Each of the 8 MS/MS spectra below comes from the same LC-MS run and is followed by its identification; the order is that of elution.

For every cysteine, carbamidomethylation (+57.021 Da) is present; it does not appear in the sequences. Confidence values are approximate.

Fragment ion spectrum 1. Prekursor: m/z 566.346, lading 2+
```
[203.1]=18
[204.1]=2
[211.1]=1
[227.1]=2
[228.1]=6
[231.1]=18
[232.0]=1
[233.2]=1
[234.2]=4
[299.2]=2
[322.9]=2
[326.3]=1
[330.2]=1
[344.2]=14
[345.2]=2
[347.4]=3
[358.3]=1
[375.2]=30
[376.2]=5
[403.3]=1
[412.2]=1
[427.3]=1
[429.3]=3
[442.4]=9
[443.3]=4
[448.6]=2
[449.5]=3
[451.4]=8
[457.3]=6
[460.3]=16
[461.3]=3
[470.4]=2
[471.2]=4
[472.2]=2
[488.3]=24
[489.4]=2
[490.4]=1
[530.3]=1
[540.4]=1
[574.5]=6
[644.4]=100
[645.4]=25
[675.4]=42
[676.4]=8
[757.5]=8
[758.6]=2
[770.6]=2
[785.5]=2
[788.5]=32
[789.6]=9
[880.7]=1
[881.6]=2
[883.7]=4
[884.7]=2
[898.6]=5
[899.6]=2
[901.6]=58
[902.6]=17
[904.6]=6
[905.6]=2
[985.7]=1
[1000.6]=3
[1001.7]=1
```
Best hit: MVILTNILSK
Reliability: very high, 99%
Mods: none | From protein: PTS EIIB type-2 domain-containing protein (mhp572, Q5ZZY5) | Residues: 68-77
Fragment ions: 234.2 (y_2 +SK), 347.4 (y_3 +L), 460.3 (y_4 +I), 574.5 (y_5 +N), 675.4 (y_6 +T), 788.5 (y_7 +L), 901.6 (y_8 +I), 451.4 (y_8 2+), 1000.6 (y_9 +V), 231.1 (b_2 +MV), 344.2 (b_3 +I), 457.3 (b_4 +L), 785.5 (b_7 +TNI), 898.6 (b_8 +L), 883.7 (y_8-H2O), 881.6 (b_8-NH3), 203.1 (a_2), 429.3 (a_4), 644.4 (a_6), 757.5 (a_7), 442.4 (y_4-H2O or y_8-H2O 2+), 461.3 (y_4 iso1), 676.4 (y_6 iso1), 789.6 (y_7 iso1), 899.6 (b_8 iso1), 902.6 (y_8 iso1), 1001.7 (y_9 iso1)

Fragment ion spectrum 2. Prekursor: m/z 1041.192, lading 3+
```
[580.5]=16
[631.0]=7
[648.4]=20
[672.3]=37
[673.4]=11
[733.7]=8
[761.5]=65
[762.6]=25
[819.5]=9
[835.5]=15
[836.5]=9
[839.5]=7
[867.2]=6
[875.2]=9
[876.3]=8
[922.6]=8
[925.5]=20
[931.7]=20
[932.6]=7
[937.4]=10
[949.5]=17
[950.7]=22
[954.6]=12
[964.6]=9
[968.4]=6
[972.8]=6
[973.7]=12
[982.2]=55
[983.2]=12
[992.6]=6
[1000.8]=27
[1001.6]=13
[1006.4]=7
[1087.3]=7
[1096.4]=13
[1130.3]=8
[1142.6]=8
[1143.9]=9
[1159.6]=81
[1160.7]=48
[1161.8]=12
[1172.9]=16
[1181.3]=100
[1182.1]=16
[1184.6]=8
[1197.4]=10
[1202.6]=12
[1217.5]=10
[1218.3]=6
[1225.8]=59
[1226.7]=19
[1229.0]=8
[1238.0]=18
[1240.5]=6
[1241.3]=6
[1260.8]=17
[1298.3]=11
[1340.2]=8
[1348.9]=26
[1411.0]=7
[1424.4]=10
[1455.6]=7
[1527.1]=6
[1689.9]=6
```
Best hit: HAGGIIVIPQNQEIEDFTPINYPANNEK
Reliability: high, 90%
Mods: none | From protein: DNA polymerase III PolC-type (polC, Q600A7) | Residues: 1064-1091
Fragment ions: 672.3 (y_6), 835.5 (y_7 +Y), 949.5 (y_8 +N), 1159.6 (y_10 +PI), 580.5 (y_10 2+), 1260.8 (y_11 +T), 631.0 (y_11 2+), 1181.3 (y_20 2+), 1238.0 (y_21 2+ +I), 648.4 (b_7), 761.5 (b_8 +I), 931.7 (b_17 2+), 982.2 (b_18 2+ +T), 1087.3 (b_20 2+ +PI), 1225.8 (b_22 2+ +NY), 1142.6 (y_10-NH3), 922.6 (b_17-H2O 2+), 673.4 (y_6 iso1), 762.6 (b_8 iso1), 836.5 (y_7 iso1), 1160.7 (y_10 iso1)

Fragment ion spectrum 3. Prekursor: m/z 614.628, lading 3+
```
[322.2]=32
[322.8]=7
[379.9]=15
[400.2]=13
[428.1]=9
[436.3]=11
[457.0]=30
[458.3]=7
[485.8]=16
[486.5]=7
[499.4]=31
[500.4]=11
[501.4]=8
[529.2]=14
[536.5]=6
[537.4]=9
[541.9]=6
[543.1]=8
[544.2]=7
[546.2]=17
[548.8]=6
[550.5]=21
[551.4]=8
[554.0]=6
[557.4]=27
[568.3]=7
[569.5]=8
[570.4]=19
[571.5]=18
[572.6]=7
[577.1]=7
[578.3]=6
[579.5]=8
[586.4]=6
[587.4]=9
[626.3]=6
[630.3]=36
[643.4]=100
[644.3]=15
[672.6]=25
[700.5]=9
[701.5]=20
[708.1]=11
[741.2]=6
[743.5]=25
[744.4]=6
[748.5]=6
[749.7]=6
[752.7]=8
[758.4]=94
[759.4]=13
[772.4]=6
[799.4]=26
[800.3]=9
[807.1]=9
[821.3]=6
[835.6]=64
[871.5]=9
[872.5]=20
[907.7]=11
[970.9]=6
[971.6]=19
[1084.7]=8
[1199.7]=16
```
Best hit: GDPSAAMLEVLDPEQNR
Reliability: very high, 99%
Mods: none | From protein: Lon protease (lon, Q600B5) | Residues: 532-548
Fragment ions: 643.4 (y_5), 322.2 (y_5 2+), 758.4 (y_6 +D), 379.9 (y_6 2+), 871.5 (y_7 +L), 436.3 (y_7 2+), 485.8 (y_8 2+ +V), 550.5 (y_9 2+ +E), 672.6 (y_11 2+ +ML), 708.1 (y_12 2+ +A), 835.6 (y_15 2+ +PSA), 499.4 (b_6), 630.3 (b_7 +M), 872.5 (b_9 +LE), 971.6 (b_10 +V), 1084.7 (b_11 +L), 543.1 (b_11 2+), 1199.7 (b_12 +D), 743.5 (b_8 or y_13 2+), 500.4 (b_6 iso1), 644.3 (y_5 iso1), 759.4 (y_6 iso1)

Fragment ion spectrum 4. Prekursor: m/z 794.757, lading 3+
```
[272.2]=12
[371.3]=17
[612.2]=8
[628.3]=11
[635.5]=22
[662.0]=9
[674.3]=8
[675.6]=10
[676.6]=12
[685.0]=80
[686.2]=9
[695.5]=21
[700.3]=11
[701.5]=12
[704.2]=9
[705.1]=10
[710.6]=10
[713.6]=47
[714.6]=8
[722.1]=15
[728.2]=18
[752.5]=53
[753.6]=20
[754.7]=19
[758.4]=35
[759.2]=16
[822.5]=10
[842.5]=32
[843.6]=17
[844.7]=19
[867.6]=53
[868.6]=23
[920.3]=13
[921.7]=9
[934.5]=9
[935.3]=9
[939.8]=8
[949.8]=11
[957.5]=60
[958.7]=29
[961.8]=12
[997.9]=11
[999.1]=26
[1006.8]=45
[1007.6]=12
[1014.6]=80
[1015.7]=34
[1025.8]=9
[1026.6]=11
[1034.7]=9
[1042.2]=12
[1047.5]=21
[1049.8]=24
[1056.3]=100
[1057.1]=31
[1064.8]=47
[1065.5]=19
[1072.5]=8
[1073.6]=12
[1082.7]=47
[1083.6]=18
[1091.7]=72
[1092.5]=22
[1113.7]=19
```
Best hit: LTRNPFLDPSQVFDGPNLVPR
Reliability: very high, 99%
Mods: none | From protein: Solute-binding protein family 5 domain-containing protein (mhp164, Q601N8) | Residues: 318-338
Fragment ions: 272.2 (y_2 +PR), 695.5 (y_6), 752.5 (y_7 +G), 867.6 (y_8 +D), 1014.6 (y_9 +F), 1113.7 (y_10 +V), 713.6 (y_13 2+ +PSQ), 842.5 (b_7), 957.5 (b_8 +D), 635.5 (b_11 2+ +PSQ), 685.0 (b_12 2+ +V), 758.4 (b_13 2+ +F), 844.7 (b_15 2+ +DG), 1056.3 (b_19 2+), 612.2 (y_11-H2O 2+), 701.5 (a_6), 1026.6 (a_9), 371.3 (y_3 or b_3), 1006.8 (y_18 2+ or b_18 2+), 753.6 (y_7 iso1), 843.6 (b_7 iso1), 868.6 (y_8 iso1), 958.7 (b_8 iso1), 1015.7 (y_9 iso1)

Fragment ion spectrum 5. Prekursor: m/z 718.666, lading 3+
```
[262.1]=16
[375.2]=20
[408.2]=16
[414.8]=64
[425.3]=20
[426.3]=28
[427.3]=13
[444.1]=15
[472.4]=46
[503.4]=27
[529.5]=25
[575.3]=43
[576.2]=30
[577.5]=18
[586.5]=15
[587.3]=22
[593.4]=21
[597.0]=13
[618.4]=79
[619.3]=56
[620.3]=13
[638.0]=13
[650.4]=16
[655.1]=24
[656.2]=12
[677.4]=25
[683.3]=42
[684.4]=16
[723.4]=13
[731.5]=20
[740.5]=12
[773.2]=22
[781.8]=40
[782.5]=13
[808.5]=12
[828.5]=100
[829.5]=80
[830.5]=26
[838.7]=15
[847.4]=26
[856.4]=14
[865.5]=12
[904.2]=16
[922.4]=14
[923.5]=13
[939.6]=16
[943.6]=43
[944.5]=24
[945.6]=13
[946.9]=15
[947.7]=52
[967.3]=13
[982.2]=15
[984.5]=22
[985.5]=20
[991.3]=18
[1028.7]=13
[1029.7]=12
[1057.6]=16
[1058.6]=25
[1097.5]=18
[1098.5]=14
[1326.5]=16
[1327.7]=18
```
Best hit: EFANMFDELNDPIDQLSR
Reliability: very high, 99%
Mods: none | From protein: Lysine--tRNA ligase (lysS, Q4A8F8) | Residues: 407-424
Fragment ions: 262.1 (y_2 +SR), 375.2 (y_3 +L), 503.4 (y_4 +Q), 618.4 (y_5 +D), 731.5 (y_6 +I), 828.5 (y_7 +P), 414.8 (y_7 2+), 943.6 (y_8 +D), 472.4 (y_8 2+), 1057.6 (y_9 +N), 529.5 (y_9 2+), 650.4 (y_11 2+ +EL), 781.8 (y_13 2+ +FD), 904.2 (y_15 2+ +NM), 939.6 (y_16 2+ +A), 593.4 (b_5), 740.5 (b_6 +F), 984.5 (b_8 +DE), 1097.5 (b_9 +L), 1326.5 (b_11 +ND), 946.9 (b_16 2+), 575.3 (b_5-H2O), 944.5 (y_8 iso1), 1098.5 (b_9 iso1)

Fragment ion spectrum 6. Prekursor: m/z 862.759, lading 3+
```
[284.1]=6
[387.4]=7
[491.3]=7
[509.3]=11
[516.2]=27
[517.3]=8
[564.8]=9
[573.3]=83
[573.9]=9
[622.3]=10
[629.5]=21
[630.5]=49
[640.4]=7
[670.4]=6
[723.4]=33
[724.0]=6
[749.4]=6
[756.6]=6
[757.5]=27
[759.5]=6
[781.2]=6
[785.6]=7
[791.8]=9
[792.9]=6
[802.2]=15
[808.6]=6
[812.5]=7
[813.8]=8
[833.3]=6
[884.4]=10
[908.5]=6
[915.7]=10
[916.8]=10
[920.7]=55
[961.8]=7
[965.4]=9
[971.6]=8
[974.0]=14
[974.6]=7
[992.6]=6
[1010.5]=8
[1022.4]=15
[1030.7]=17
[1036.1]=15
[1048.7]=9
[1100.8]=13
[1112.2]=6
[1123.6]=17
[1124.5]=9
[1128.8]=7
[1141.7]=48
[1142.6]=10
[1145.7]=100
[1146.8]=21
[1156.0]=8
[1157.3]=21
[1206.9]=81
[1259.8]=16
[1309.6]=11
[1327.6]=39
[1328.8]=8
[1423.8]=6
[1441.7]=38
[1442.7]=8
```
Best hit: EFSYLDESGIWNPQYQIELVR
Reliability: very high, 99%
Mods: none | From protein: Uncharacterized protein (mhp385, Q600R9) | Residues: 251-271
Fragment ions: 387.4 (y_3 +LVR), 629.5 (y_5 +IE), 757.5 (y_6 +Q), 920.7 (y_7 +Y), 1048.7 (y_8 +Q), 1145.7 (y_9 +P), 573.3 (y_9 2+), 1259.8 (y_10 +N), 630.5 (y_10 2+), 723.4 (y_11 2+ +W), 808.6 (y_13 2+ +GI), 916.8 (y_15 2+ +ES), 974.0 (y_16 2+ +D), 1112.2 (y_18 2+ +YL), 1156.0 (y_19 2+ +S), 640.4 (b_5), 884.4 (b_7 +DE), 971.6 (b_8 +S), 1141.7 (b_10 +GI), 1327.6 (b_11 +W), 1441.7 (b_12 +N), 915.7 (b_15 2+ +PQY), 1036.1 (b_17 2+ +QI), 1100.8 (b_18 2+ +E), 1157.3 (b_19 2+ +L), 1206.9 (b_20 2+ +V), 1128.8 (y_9-NH3), 509.3 (b_4-H2O), 622.3 (b_5-H2O), 1010.5 (b_9-H2O), 1123.6 (b_10-H2O), 1309.6 (b_11-H2O), 1423.8 (b_12-H2O), 1030.7 (y_17 2+ or y_8-H2O), 1124.5 (b_10-H2O iso1), 1142.6 (b_10 iso1), 1146.8 (y_9 iso1), 1328.8 (b_11 iso1), 1442.7 (b_12 iso1)

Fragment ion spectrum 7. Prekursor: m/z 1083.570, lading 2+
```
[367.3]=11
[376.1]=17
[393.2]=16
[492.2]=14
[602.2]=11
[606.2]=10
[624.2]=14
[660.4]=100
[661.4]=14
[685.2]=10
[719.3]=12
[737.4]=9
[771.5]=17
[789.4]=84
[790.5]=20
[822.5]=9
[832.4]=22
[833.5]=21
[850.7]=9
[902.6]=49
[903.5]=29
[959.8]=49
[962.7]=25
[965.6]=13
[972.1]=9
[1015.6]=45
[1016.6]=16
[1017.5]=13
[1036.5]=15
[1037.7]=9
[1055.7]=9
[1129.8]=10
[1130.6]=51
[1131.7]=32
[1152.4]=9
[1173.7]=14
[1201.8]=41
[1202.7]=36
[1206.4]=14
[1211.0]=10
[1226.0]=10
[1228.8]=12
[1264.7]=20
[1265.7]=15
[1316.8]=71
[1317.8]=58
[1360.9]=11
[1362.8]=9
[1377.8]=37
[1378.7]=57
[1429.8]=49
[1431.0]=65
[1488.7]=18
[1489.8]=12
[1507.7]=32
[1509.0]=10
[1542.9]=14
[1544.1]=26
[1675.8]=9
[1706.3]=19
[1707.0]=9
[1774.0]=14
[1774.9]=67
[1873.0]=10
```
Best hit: FTPDYIIDADLIEPAVVFK
Reliability: very high, 99%
Mods: none | From protein: Lipoprotein (mhp336, Q600W8) | Residues: 187-205
Fragment ions: 393.2 (y_3 +VFK), 492.2 (y_4 +V), 660.4 (y_6 +PA), 789.4 (y_7 +E), 902.6 (y_8 +I), 1015.6 (y_9 +L), 1130.6 (y_10 +D), 1201.8 (y_11 +A), 1316.8 (y_12 +D), 1429.8 (y_13 +I), 1542.9 (y_14 +I), 959.8 (y_17 2+ +PDY), 624.2 (b_5), 737.4 (b_6 +I), 850.7 (b_7 +I), 965.6 (b_8 +D), 1036.5 (b_9 +A), 1264.7 (b_11 +DL), 1377.8 (b_12 +I), 1774.0 (b_16), 1873.0 (b_17 +V), 771.5 (y_7-H2O), 606.2 (b_5-H2O), 719.3 (b_6-H2O), 832.4 (b_7-H2O), 1488.7 (b_13-H2O), 822.5 (a_7), 661.4 (y_6 iso1), 790.5 (y_7 iso1), 903.5 (y_8 iso1), 1016.6 (y_9 iso1), 1131.7 (y_10 iso1), 1202.7 (y_11 iso1), 1265.7 (b_11 iso1), 1317.8 (y_12 iso1), 1489.8 (b_13-H2O iso1)

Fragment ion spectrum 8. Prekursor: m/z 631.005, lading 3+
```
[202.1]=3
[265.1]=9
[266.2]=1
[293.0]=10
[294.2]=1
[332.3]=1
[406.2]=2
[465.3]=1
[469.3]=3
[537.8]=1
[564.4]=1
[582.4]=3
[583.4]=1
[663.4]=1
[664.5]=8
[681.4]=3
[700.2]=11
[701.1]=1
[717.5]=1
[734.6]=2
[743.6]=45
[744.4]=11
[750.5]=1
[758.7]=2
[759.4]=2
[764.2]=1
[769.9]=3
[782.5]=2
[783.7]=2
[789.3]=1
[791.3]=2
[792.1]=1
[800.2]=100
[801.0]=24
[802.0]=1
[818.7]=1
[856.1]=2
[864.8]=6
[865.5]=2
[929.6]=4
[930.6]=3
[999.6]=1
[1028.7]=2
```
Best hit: YEISAAEVVFTVLHAGGK
Reliability: very high, 99%
Mods: none | From protein: DNA topoisomerase (ATP-hydrolyzing) (gyrB, Q601D2) | Residues: 85-102
Fragment ions: 469.3 (y_5), 582.4 (y_6 +L), 681.4 (y_7 +V), 782.5 (y_8 +T), 929.6 (y_9 +F), 1028.7 (y_10 +V), 664.5 (y_13 2+ +AEV), 700.2 (y_14 2+ +A), 743.6 (y_15 2+ +S), 800.2 (y_16 2+ +I), 293.0 (b_2 +YE), 406.2 (b_3 +I), 265.1 (a_2), 583.4 (y_6 iso1), 930.6 (y_9 iso1)

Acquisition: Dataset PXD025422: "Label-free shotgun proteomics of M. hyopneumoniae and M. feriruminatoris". Species in the dataset: Mesomycoplasma hyopneumoniae 232 and Mycoplasma feriruminatoris. Conditions of this sample: strain: 232; material: cells; medium: Hayflick medium without glucose with 0.5% sodium pyruvate; time: 48 h growth. The sample was digested using trypsin. Setup: LTQ Orbitrap Velos, CID. Fragment masses are of low resolution, good to about 0.5 m/z.